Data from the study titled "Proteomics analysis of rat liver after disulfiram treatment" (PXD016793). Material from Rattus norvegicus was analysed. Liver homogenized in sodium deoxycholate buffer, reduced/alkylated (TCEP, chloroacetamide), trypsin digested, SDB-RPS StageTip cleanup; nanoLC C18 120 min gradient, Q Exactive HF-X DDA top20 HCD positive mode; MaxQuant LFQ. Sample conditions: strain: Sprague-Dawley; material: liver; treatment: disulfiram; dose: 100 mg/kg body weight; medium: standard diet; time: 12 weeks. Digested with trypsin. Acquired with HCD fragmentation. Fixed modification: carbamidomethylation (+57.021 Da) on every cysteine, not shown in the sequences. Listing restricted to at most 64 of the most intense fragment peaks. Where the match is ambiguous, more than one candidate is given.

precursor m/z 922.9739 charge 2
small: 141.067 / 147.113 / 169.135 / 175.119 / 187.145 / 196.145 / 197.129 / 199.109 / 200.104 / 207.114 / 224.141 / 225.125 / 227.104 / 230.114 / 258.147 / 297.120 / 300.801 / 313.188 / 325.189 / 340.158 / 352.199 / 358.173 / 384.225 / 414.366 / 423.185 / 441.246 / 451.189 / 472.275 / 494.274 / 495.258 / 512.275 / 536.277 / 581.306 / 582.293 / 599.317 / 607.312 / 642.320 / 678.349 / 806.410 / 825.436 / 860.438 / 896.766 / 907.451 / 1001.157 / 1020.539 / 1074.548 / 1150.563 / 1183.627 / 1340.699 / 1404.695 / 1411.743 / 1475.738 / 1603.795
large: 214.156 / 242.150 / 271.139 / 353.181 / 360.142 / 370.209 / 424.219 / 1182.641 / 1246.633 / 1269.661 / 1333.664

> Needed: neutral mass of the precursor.
Mass (neutral) 1843.933 Da, computed as (m/z − 1.00728) × 2.

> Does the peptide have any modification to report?
Yes, the peptide bears oxidation on M15.

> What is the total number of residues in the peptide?
It contains 17 residues.

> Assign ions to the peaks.
147.113 = y(1) +K, 423.185 = y(3) +M(ox)E, 536.277 = y(4) +L, 607.312 = y(5) +A, 678.349 = y(6) +A, 806.410 = y(7) +Q, 907.451 = y(8) +T, 1020.539 = y(9) +L, 1246.633 = y(11) +PE, 1333.664 = y(12) +S, 1404.695 = y(13) +A, 1475.738 = y(14) +A, 1603.795 = y(15) +Q, 242.150 = b(2) +QL, 370.209 = b(3) +Q, 441.246 = b(4) +A, 512.275 = b(5) +A, 599.317 = b(6) +S, 258.147 = y(2)-H2O, 472.275 = y(4)-CH4SO, 1182.641 = y(11)-CH4SO, 1269.661 = y(12)-CH4SO, 1340.699 = y(13)-CH4SO, 1411.743 = y(14)-CH4SO, 224.141 = b(2)-H2O, 225.125 = b(2)-NH3, 352.199 = b(3)-H2O, 353.181 = b(3)-NH3, 424.219 = b(4)-NH3, 494.274 = b(5)-H2O, 495.258 = b(5)-NH3, 581.306 = b(6)-H2O, 582.293 = b(6)-NH3, 1150.563 = b(11)-NH3, 214.156 = a(2), 199.109 = internal PE-CO, 200.104 = internal QA, 227.104 = internal PE, 230.114 = internal TQ, 271.139 = internal QAA, 313.188 = internal LQA, 358.173 = internal QAAS, 384.225 = internal LQAA

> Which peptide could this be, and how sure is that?
QLQAASPELTQAALM(ox)EK, 0.99

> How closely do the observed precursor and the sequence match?
m/z calculated: 922.9748. Resulting error: -0.9 ppm.